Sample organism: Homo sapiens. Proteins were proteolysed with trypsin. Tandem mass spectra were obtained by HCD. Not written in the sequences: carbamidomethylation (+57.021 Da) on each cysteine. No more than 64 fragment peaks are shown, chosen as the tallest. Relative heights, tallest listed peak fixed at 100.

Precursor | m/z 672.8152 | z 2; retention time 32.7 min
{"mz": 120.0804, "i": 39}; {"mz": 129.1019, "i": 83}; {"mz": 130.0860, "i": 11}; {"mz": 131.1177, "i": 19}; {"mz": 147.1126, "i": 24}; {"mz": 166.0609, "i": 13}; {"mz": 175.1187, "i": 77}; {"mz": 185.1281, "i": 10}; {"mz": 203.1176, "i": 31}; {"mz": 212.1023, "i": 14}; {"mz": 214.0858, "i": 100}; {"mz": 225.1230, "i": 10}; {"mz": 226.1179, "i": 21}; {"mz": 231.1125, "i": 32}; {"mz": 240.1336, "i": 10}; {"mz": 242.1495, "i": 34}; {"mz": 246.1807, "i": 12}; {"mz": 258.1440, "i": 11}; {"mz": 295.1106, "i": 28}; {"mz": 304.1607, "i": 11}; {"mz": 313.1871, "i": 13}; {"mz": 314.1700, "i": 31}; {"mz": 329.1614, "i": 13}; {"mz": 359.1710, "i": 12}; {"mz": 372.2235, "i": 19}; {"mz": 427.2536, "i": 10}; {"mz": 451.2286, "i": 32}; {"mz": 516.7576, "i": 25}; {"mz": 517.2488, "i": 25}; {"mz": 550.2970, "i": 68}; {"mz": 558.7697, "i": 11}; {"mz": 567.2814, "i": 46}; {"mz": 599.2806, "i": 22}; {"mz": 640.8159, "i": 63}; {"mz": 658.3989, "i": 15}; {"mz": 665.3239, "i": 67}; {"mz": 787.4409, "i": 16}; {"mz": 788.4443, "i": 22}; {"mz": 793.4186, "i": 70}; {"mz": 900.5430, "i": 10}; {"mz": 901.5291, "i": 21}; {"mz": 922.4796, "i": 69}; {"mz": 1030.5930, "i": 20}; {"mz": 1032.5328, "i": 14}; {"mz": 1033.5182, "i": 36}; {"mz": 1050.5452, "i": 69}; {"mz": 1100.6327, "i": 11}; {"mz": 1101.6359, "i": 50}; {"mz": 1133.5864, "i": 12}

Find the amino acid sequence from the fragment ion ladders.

The uncharged mass of the precursor at m/z 672.8152 (2+) is 1343.616 Da.

y ladder as read from the C-terminus, with water plus a proton (19.018) as the base:
y1 175.1187: +156.1009 = R
y2 304.1607: +129.0420 = E
y3 451.2286: +147.0679 = F
y4 550.2970: +99.0684 = V
y5 665.3239: +115.0269 = D
y6 793.4186: +128.0947 = K
Gap between the last y ion and the whole peptide (MH+): 551.20 = an unresolved gap

Result: [551.20]KDVFER, incomplete where a mass is shown.

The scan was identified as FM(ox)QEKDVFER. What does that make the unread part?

FM(ox)QE weighs 551.205, for the gap of 551.20.
Total: 1343.618 Da calculated, 1343.616 Da from the precursor.

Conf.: 99%
Peaks accounted for: y1 at 175.1187; y6 at 793.4186; y4 at 550.2970; y5 at 665.3239; precursor-CH4SO²⁺ at 640.8159; y9-CH4SO²⁺ at 567.2814; immonium F at 120.0804; y3 at 451.2286; b2-CH4SO at 231.1125; b2 at 295.1106; y8-NH3²⁺ at 517.2488; y8-H2O²⁺ at 516.7576; y9²⁺ at 599.2806; b3-CH4SO at 359.1710; y2 at 304.1607